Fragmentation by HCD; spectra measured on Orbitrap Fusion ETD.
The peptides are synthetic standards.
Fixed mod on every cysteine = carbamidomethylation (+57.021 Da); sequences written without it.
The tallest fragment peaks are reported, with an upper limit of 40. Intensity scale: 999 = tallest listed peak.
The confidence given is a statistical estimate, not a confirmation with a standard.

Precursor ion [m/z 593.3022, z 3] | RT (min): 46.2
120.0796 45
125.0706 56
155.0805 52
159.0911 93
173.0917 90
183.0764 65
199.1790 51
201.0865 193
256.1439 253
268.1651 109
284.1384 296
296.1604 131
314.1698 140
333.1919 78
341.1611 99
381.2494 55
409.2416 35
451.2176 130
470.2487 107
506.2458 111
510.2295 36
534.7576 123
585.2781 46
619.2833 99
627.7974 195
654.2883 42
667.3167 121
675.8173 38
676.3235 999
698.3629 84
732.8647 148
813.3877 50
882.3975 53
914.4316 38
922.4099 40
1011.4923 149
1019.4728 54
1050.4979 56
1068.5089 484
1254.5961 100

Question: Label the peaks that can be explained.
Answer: 676.3235 y11++, 1068.5089 y9, 284.1384 y4-H2O++, 627.7974 y10++, 201.0865 b2, 1011.4923 y8, 732.8647 y12++, 314.1698 b3, 296.1604 b3-H2O, 534.7576 y9++, 667.3167 y11-H2O++, 506.2458 y8++, 470.2487 y3, 1254.5961 y10, 619.2833 y10-NH3++, 341.1611 internal PWG, 159.0911 Imm-W, 173.0917 a2, 698.3629 y5, 333.1919 y2, 183.0764 b2-H2O, 1050.4979 y9-H2O, 155.0805 internal GP, 813.3877 y6, 585.2781 y4, 654.2883 internal PWGPTD, 914.4316 y7, 409.2416 b4-H2O

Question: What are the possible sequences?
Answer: EAILPWGPTDIDHWK (99%)

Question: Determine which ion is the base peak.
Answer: Ion: y11++. m/z: 676.3235. Corresponds to the last 11 residues (PWGPTDIDHWK), charge 2+.

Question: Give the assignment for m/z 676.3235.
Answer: m/z 676.3235: y11++, the last 11 residues (PWGPTDIDHWK), charge 2+.